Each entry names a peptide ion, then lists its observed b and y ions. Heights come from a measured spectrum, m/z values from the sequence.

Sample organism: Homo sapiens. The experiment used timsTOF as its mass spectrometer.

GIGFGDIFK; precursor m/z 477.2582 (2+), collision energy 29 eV
294.181|99% (y2)
407.265|49% (y3)
522.292|35% (y4)
579.314|35% (y5)
726.382|57% (y6)
783.404|100% (y7)

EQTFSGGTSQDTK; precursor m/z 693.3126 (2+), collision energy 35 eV
248.160|12% (y2)
258.108|14% (b2)
359.156|34% (b3)
363.187|18% (y3)
491.246|16% (y4)
506.225|7% (b4)
578.278|27% (y5)
593.257|11% (b5)
650.278|6% (b6)
679.326|22% (y6)
707.299|12% (b7)
736.347|20% (y7)
793.369|87% (y8)
808.347|4% (b8)
880.401|100% (y9)
1027.469|35% (y10)
1128.517|21% (y11)
1138.465|8% (b11)
1239.512|5% (b12)

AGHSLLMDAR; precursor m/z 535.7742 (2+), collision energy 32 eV
246.156|17% (y2)
266.125|80% (b3)
353.157|84% (b4)
466.241|72% (b5)
492.223|48% (y4)
579.325|41% (b6)
605.308|79% (y5)
718.392|100% (y6)
805.424|32% (y7)
896.429|46% (b9)
942.483|46% (y8)